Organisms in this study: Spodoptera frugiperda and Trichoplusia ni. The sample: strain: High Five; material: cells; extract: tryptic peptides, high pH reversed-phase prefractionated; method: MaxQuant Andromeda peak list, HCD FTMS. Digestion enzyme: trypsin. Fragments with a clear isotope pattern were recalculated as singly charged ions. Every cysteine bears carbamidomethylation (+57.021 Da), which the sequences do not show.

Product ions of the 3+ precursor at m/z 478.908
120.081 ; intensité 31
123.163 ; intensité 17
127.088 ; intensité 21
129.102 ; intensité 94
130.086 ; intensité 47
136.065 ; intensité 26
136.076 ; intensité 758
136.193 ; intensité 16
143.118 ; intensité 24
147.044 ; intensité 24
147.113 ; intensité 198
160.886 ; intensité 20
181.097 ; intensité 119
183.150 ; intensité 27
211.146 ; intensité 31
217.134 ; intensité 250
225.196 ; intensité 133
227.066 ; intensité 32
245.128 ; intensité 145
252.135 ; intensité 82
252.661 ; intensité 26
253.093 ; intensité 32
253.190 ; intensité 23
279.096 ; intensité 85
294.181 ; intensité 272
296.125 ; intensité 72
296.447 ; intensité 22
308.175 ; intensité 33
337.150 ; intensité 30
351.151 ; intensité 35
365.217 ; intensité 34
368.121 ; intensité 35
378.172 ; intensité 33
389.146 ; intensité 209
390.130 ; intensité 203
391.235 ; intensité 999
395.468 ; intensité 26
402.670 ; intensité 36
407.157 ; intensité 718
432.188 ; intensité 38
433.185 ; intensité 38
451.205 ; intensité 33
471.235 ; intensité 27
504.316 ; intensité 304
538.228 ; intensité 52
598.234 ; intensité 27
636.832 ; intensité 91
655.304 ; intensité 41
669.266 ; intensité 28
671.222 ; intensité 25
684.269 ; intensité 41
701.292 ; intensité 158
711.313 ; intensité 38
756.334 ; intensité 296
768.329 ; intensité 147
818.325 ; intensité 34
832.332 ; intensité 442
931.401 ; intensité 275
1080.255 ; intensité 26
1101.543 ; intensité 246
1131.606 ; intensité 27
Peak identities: y1 (147.113), y2 (294.181), y3 (391.235), y4 (504.316), y4²⁺ (252.661), y9 (1101.543), b4 (471.235), b6 (701.292), b6²⁺ (351.151), b7 (832.332), b8 (931.401), y1-H2O (129.102), y1-NH3 (130.086), int LP-CO (183.150), int LP (211.146), int PF-CO (217.134), int PF (245.128), int HD (253.093), int GIH (308.175), int HDD (368.121), Imm-F (120.081), Imm-Y (136.076)
First choice: YGIHDDMVLPFK (secure, 99%)
Modified residues: none | Elemental formula: C67H99N15O18S | Protein match: leucine--tRNA ligase (LOC113508534, A0A7E5X4Q3) | Protein positions: 413-424 | Species: Trichoplusia ni | Observed mass: 1433.702 Da